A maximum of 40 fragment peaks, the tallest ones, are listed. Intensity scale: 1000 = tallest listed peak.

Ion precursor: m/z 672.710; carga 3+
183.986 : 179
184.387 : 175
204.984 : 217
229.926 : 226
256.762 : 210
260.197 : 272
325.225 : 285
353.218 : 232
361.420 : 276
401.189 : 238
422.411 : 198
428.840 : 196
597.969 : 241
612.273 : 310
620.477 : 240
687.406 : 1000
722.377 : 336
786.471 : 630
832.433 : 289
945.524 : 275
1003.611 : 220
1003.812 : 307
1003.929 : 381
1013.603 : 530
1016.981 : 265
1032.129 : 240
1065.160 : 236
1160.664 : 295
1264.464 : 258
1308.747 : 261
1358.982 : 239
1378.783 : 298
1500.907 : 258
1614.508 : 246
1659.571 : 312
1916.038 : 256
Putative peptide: GDIPGVVAFFGGLVAQEVLK
Estimated confidence: 90%
Calculated mass: 2015.1092 Da | Observed mass: 2015.108 Da | Order not shown by the fragments: G1-V7, A8-F9, G11-L13, A15-V18, L19-K20
Annotated peaks:
260.197,y2
353.218,internal PGVV
687.406,y6
786.471,y7
1013.603,y10
1160.664,y11
1378.783,y13

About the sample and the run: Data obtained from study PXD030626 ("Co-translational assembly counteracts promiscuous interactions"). The sample was taken from Saccharomyces cerevisiae. Recorded for this sample: material: affinity pull-down eluate. Digest: trypsin. The mass spectrometer used for acquisition was Orbitrap Fusion Lumos. Multiply charged fragments may be listed at their singly charged m/z, since the data were charge-deconvoluted.